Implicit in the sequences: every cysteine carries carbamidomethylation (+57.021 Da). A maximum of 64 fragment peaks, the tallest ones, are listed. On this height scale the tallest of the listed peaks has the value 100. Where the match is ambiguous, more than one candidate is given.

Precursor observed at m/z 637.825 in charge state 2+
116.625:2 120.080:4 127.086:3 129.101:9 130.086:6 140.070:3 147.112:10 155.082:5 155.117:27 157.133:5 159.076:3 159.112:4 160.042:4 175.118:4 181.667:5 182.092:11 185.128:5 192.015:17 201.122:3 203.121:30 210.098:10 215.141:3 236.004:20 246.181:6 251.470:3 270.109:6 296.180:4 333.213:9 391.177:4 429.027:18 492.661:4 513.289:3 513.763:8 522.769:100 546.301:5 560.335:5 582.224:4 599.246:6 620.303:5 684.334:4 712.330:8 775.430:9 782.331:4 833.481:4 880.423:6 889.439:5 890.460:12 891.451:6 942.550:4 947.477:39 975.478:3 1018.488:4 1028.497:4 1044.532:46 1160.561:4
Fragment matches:
| m/z | ion |
|---|---|
| 147.112 | y1 |
| 246.181 | y2 |
| 333.213 | y3 |
| 560.335 | y5 |
| 775.430 | y7 |
| 890.460 | y8 |
| 947.477 | y9 |
| 1044.532 | y10 |
| 522.769 | y10(2+) |
| 129.101 | y1-H2O |
| 130.086 | y1-NH3 |
| 513.763 | y10-H2O(2+) |
| 203.121 | a2 |
| 127.086 | internal-PG-CO |
| 155.082 | internal-PG |
| 201.122 | internal-IS |
| 270.109 | internal-PGD |
Candidate sequences: {"VMPGDNTNISVK": "99%"}
Monoisotopic mass: 1273.6336 Da | Explained intensity: 56% | Backbone bonds with an ion: 8 of 11 | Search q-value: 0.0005 | Measured neutral mass: 1273.635 Da | Order not fixed by the main ion series: V1-M2, N6-T7, N8-I9

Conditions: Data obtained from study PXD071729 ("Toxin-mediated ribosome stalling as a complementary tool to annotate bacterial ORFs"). Sampled organism(s): Mycobacterium tuberculosis H37Rv. enzyme=trypsin. Acquired on Orbitrap Eclipse.